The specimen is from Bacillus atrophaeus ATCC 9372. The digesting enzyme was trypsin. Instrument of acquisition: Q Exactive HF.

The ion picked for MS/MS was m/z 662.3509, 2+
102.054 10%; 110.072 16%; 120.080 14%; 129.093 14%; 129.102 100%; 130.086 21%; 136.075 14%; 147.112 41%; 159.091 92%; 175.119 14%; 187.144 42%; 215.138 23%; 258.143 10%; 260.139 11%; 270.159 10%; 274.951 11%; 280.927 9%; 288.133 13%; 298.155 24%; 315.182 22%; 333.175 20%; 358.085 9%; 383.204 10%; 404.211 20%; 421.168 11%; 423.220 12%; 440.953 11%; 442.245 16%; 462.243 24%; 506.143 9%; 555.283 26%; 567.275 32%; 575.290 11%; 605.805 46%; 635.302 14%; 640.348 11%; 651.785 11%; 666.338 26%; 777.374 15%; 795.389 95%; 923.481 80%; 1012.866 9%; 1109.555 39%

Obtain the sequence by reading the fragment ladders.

Precursor m/z = 662.3509, charge = 2+, neutral mass = 1322.687 Da.

y series, C-terminal end first, starting from the mass of water plus a proton (19.018):
y1 147.112: +128.094 = K
y 333.175: +186.063 = perhaps W, or A + D, or E + G (order unknown)
y 404.211: +71.036 = A
y 567.275: +163.064 = Y
y 666.338: +99.063 = V
y 795.389: +129.051 = E
y 923.481: +128.092 = K
y 1109.555: +186.074 = W
Step from the last y ion to MH+: 214.14 = perhaps L/I + T (order unknown)

So far the sequence reads {214.14}WKEVYA{186.063}K, with masses in place of the unread parts.

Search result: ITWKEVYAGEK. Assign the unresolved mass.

- IT: calculated 214.132, observed 214.14
- GE: calculated 186.064, observed 186.063
Whole peptide: calculated 1322.687 Da, measured 1322.687.

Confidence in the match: 0.99
Identified fragments: 102.054 = immonium E; 129.102 = y1-H2O; 130.086 = y1-NH3; 136.075 = immonium Y; 147.112 = y1; 159.091 = immonium W; 187.144 = a2; 215.138 = b2; 258.143 = y2-H2O; 260.139 = internal TW-CO; 288.133 = internal TW; 315.182 = internal WK; 333.175 = y3; 383.204 = b3-H2O; 404.211 = y4; 421.168 = internal YAGE; 462.243 = y8^2; 555.283 = y9^2; 567.275 = y5; 605.805 = y10^2; 640.348 = b5-H2O; 666.338 = y6; 777.374 = y7-H2O; 795.389 = y7; 923.481 = y8; 1109.555 = y9